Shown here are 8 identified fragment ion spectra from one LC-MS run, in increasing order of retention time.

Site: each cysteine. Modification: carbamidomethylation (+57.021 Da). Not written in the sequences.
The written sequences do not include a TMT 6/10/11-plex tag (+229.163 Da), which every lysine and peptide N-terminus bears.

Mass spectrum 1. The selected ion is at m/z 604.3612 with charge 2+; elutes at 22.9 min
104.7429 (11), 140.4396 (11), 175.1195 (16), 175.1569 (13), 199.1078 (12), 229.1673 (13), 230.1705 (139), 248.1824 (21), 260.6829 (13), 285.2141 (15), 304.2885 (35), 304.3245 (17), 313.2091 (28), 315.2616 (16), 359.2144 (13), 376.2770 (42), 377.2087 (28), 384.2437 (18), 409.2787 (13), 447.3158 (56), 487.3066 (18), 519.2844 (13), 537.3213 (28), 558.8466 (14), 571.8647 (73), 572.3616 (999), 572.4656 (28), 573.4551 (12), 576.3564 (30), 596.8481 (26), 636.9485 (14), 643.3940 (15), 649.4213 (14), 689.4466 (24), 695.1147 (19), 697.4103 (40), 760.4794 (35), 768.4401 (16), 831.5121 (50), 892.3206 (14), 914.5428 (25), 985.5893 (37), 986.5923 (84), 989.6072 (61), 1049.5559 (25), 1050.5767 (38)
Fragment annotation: 230.1705 [tag ion]; 376.2770 [y1]; 377.2087 [b1]; 384.2437 [b2-CH4SO]; 447.3158 [y2]; 519.2844 [b3]; 572.3616 [precursor-CH4SO 2+]; 576.3564 [y3]; 689.4466 [y4]; 697.4103 [b5-CH4SO]; 760.4794 [y5]; 831.5121 [y6]
Suggested sequence: M[Oxidation]AALEAK
Confidence: 90%
Modified residues: oxidation on M1; Matched intensity: 65%; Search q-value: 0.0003; Observed mass: 1206.708 Da; Order not shown by the fragments: none

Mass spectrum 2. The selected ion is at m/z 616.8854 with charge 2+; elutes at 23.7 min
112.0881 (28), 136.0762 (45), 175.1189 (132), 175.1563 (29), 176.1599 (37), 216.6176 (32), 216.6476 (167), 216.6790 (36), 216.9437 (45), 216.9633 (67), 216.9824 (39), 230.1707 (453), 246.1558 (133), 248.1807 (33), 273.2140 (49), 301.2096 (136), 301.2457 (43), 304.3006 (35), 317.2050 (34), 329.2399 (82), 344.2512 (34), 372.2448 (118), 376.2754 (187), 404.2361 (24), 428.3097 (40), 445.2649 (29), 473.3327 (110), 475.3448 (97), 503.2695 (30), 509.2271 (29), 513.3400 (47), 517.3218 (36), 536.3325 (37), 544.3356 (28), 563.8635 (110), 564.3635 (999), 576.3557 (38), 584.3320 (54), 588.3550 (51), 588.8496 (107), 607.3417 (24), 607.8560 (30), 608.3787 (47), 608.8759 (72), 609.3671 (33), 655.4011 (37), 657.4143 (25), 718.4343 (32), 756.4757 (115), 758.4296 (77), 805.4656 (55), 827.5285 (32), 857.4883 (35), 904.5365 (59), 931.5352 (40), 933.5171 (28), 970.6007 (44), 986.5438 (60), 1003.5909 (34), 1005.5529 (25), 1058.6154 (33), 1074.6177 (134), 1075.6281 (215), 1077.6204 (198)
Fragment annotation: 230.1707 [tag ion]; 301.2457 [a1]; 329.2399 [b1]; 376.2754 [y1]; 428.3097 [b2]; 475.3448 [y2]; 608.3787 [precursor-NH3 2+]; 718.4343 [y4]; 758.4296 [b5]; 805.4656 [y5]; 857.4883 [b6]; 904.5365 [y6]
Suggested sequence: VVSQDVK
Confidence: 90%
Modified residues: only the fixed ones; Matched intensity: 23%; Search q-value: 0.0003; Observed mass: 1231.756 Da; Order not shown by the fragments: Q4-D5

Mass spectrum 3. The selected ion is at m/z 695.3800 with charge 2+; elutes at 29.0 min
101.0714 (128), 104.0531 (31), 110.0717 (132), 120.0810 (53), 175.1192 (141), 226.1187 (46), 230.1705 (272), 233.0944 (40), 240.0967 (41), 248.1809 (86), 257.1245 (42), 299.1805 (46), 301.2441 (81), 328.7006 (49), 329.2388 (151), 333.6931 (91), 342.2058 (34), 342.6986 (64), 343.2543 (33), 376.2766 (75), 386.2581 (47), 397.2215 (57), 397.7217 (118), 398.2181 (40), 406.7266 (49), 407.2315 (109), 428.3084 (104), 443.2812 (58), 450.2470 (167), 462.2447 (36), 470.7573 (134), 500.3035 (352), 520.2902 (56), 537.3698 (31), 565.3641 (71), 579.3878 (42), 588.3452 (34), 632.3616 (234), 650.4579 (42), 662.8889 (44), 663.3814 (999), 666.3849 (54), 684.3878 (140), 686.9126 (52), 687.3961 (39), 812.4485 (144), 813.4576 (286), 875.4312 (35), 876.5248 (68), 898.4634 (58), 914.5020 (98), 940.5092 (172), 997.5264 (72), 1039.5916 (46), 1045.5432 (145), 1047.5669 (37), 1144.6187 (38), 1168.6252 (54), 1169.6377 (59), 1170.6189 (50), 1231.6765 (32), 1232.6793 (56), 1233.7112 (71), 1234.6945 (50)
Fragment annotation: 101.0714 [imm Q]; 104.0531 [imm M]; 110.0717 [imm H]; 120.0810 [imm F]; 175.1192 [y1]; 230.1705 [tag ion]; 301.2441 [a1]; 329.2388 [b1]; 428.3084 [b2]; 450.2470 [y3]; 470.7573 [b6 2+]; 537.3698 [a3]; 565.3641 [b3]; 663.3814 [precursor-CH4SO 2+]; 940.5092 [b6]; 997.5264 [y8-CH4SO]
Suggested sequence: VVHIM[Oxidation]DFQR
Confidence: 99%
Modified residues: oxidation on M5; Matched intensity: 43%; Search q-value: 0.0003; Organism: Rattus norvegicus; Observed mass: 1388.745 Da; Order not shown by the fragments: I4-D6, F7-Q8

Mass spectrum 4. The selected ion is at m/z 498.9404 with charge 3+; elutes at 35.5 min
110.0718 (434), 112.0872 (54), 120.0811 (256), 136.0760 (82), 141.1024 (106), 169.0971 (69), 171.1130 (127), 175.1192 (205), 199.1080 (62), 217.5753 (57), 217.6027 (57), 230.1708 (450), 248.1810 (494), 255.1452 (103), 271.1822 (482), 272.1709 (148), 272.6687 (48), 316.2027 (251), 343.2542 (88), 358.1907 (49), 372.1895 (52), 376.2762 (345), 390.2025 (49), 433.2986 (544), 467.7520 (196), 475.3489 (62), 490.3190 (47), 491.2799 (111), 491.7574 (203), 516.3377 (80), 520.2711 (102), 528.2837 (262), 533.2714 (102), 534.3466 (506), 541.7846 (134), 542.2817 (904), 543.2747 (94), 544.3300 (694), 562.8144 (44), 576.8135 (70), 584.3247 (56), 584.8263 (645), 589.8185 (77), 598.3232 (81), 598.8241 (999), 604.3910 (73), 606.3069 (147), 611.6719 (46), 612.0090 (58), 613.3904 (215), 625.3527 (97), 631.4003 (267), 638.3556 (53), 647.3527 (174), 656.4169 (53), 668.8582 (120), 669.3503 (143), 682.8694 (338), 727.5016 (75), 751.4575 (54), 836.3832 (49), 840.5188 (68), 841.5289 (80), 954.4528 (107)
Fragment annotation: 112.0872 [imm R-NH3]; 120.0811 [imm F]; 175.1192 [y1]; 230.1708 [tag ion]; 255.1452 [y2-NH3]; 271.1822 [y4 2+]; 272.1709 [y2]; 491.2799 [b2]; 638.3556 [b3]; 954.4528 [b6]
Suggested sequence: FNFNSDLRPR
Confidence: 90%
Modified residues: only the fixed ones; Matched intensity: 16%; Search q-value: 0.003; Organism: Rattus norvegicus; Observed mass: 1493.799 Da; Order not shown by the fragments: F1-N2, N4-D6, L7-R8

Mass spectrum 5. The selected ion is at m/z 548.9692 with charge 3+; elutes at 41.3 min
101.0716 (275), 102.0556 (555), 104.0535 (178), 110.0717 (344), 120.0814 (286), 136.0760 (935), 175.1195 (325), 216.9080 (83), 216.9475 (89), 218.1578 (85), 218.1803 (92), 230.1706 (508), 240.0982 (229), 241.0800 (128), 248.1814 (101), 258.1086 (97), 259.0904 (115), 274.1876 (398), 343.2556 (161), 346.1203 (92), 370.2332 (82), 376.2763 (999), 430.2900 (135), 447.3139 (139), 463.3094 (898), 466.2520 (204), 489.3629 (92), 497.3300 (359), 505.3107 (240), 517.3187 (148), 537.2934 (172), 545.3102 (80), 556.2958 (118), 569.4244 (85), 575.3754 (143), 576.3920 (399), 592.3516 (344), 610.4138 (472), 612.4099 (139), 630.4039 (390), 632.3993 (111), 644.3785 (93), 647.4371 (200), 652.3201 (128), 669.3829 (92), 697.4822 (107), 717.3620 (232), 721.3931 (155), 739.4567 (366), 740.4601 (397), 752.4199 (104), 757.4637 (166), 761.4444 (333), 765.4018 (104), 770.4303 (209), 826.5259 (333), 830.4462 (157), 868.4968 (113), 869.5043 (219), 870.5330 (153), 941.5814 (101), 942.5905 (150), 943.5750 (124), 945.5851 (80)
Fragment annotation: 102.0556 [imm E]; 104.0535 [imm M]; 136.0760 [imm Y]; 230.1706 [tag ion]; 376.2763 [y1]; 430.2900 [b2]; 517.3187 [b3]; 592.3516 [y3]; 630.4039 [b4]; 721.3931 [y4]; 761.4444 [b5]
Suggested sequence: SLSLMYESEK
Confidence: 98%
Modified residues: only the fixed ones; Matched intensity: 31%; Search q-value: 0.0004; Organism: Rattus norvegicus; Observed mass: 1643.886 Da; Order not shown by the fragments: S1-L2, S8-E9
Further peaks fit a co-eluting peptide: GPLLEEQALSK/3 at m/z 548.33, with 463.3094 [y2]; 497.3300 [b3]; 576.3920 [y3]; 610.4138 [b4]; 739.4567 [b5]; 868.4968 [b6]

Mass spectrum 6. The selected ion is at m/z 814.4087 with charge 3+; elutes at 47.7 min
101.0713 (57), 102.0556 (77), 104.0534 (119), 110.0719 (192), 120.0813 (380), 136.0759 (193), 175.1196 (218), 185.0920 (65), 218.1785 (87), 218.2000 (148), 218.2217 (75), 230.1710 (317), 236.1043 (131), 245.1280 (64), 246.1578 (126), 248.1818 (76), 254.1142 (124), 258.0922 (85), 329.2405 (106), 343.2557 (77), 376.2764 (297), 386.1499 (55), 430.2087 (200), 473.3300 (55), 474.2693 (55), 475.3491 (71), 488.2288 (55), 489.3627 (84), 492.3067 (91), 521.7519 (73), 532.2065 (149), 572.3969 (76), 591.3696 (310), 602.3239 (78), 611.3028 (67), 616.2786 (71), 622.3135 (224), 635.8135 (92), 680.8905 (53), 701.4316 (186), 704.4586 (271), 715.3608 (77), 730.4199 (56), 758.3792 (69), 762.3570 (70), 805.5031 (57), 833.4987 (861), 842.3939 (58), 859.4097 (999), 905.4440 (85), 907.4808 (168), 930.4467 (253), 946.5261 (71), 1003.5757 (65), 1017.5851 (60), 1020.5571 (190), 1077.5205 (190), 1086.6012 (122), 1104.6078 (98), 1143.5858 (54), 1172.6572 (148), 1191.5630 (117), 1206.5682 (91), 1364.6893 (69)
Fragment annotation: 101.0713 [imm Q]; 102.0556 [imm E]; 104.0534 [imm M]; 120.0813 [imm F]; 136.0759 [imm Y]; 175.1196 [y1]; 185.0920 [internal PS]; 230.1710 [tag ion]; 246.1578 [y2]; 258.0922 [internal PC]; 329.2405 [b1]; 386.1499 [internal PCQ]; 430.2087 [y7 2+]; 474.2693 [y4]; 492.3067 [b2]; 532.2065 [internal PSSME]; 591.3696 [b3]; 602.3239 [y5]; 704.4586 [b4]; 762.3570 [y6]; 805.5031 [a5]; 833.4987 [b5]; 842.3939 [y7-NH3]; 859.4097 [y7]; 930.4467 [y8]; 1017.5851 [b7]; 1077.5205 [y9]; 1086.6012 [b8-H2O]; 1104.6078 [b8]; 1206.5682 [y10]; 1364.6893 [b10]
Suggested sequence: VYVIEPSSMEFAPCQVEAR
Confidence: 99%
Modified residues: only the fixed ones; Matched intensity: 63%; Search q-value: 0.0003; Organism: Rattus norvegicus; Observed mass: 2440.204 Da; Order not shown by the fragments: P6-S7, V16-E17

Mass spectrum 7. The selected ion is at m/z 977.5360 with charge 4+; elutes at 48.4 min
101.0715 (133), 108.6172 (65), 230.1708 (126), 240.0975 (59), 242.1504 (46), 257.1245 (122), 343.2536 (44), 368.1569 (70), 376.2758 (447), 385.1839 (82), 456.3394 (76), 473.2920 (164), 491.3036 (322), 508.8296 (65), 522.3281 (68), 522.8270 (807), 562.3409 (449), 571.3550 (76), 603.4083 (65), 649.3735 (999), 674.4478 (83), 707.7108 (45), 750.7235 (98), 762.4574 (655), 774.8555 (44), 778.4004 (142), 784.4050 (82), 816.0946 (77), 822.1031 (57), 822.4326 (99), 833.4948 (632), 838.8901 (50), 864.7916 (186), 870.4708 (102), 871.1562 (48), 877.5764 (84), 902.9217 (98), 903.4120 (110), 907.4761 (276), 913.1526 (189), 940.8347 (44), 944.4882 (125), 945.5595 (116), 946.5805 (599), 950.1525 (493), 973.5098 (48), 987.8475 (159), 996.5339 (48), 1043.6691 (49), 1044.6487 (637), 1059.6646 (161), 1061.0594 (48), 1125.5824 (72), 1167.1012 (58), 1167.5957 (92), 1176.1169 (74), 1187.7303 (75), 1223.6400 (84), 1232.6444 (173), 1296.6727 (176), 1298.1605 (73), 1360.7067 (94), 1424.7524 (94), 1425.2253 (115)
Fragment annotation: 101.0715 [imm Q]; 230.1708 [tag ion]; 242.1504 [internal IQ]; 257.1245 [internal QQ]; 376.2758 [y1]; 385.1839 [internal QQQ]; 473.2920 [b5 2+]; 491.3036 [y2]; 522.8270 [b6 2+]; 562.3409 [y3]; 571.3550 [b7 2+]; 649.3735 [y4]; 707.7108 [b15 3+]; 750.7235 [b16 3+]; 762.4574 [y5]; 784.4050 [b17 3+]; 822.1031 [b18 3+]; 822.4326 [b18 3+ M+1]; 833.4948 [y6]; 864.7916 [b19 3+]; 907.4761 [b20 3+]; 946.5805 [y7]; 950.1525 [b21 3+]; 987.8475 [b22 3+]; 996.5339 [b14 2+]; 1044.6487 [b6]; 1059.6646 [y8]; 1061.0594 [b15 2+]; 1125.5824 [b16 2+]; 1167.1012 [b17-H2O 2+]; 1167.5957 [b17-NH3 2+]; 1176.1169 [b17 2+]; 1187.7303 [y9]; 1223.6400 [b18-H2O 2+]; 1232.6444 [b18 2+]; 1296.6727 [b19 2+]; 1360.7067 [b20 2+]; 1424.7524 [b21 2+]
Suggested sequence: KSEAAVPPWVESHDEETIQQQILALSADK
Confidence: 99%
Modified residues: only the fixed ones; Matched intensity: 81%; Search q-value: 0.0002; Organism: Rattus norvegicus; Observed mass: 3906.115 Da; Order not shown by the fragments: K1-A5, P8-D14

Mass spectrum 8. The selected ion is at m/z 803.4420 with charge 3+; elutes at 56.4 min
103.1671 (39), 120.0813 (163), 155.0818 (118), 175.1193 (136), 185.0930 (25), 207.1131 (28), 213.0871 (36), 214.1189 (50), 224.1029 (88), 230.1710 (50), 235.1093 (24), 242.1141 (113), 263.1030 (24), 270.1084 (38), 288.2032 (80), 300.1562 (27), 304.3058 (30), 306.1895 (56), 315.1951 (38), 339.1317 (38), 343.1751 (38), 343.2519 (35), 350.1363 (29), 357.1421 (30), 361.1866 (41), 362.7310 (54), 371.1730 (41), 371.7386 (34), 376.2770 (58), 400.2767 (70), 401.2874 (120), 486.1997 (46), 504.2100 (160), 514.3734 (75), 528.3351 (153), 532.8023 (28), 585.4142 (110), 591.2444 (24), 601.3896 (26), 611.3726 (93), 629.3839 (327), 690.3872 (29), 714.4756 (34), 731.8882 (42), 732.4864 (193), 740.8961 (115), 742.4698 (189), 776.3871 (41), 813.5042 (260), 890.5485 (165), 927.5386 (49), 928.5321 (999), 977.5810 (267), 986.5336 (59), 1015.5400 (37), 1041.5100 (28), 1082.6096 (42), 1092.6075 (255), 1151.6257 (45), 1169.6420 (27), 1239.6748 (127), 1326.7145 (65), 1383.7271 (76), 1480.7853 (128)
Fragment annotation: 120.0813 [imm F]; 155.0818 [internal PG]; 175.1193 [y1]; 185.0930 [internal DP-CO]; 207.1131 [internal SF-CO]; 213.0871 [internal DP]; 224.1029 [internal PGS-H2O]; 230.1710 [tag ion]; 235.1093 [internal SF]; 242.1141 [internal PGS]; 263.1030 [internal FD]; 270.1084 [internal DPG]; 288.2032 [y2]; 300.1562 [internal LAD]; 350.1363 [internal SFD]; 357.1421 [internal DPGS]; 400.2767 [b2]; 401.2874 [y3]; 504.2100 [internal PGSFD]; 514.3734 [y4]; 528.3351 [b3]; 585.4142 [y5]; 591.2444 [internal PGSFDS]; 601.3896 [a4]; 611.3726 [b4-H2O]; 629.3839 [b4]; 714.4756 [a5]; 731.8882 [y14-H2O 2+]; 732.4864 [y6]; 740.8961 [y14 2+]; 742.4698 [b5]; 813.5042 [b6]; 890.5485 [y8]; 928.5321 [b7]; 977.5810 [y9]; 1082.6096 [b9]; 1092.6075 [y10]; 1151.6257 [b10-H2O]; 1169.6420 [b10]; 1239.6748 [y11]; 1326.7145 [y12]; 1383.7271 [y13]; 1480.7853 [y14]
Suggested sequence: GIQTLADPGSFDSSAFALLLR
Confidence: 99%
Modified residues: only the fixed ones; Matched intensity: 86%; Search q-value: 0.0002; Organism: Rattus norvegicus; Observed mass: 2407.304 Da; Order not shown by the fragments: G1-I2, S14-A15

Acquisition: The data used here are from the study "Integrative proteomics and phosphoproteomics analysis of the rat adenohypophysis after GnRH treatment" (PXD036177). Sample from Rattus norvegicus. Adenohypophysis lysed in 8 M urea, reduced, alkylated, trypsin digested, TMT labelled, high-pH reverse-phase fractionated, IMAC phosphopeptide enrichment; EASY-nLC 1200 nanoLC coupled to Q Exactive HF-X, DDA, MaxQuant. Experimental condition: material: adenohypophysis; multiplexed conditions: negative control and GnRH (gonadorelin) treated. Proteins were subjected to digestion with trypsin. Dissociation method: HCD.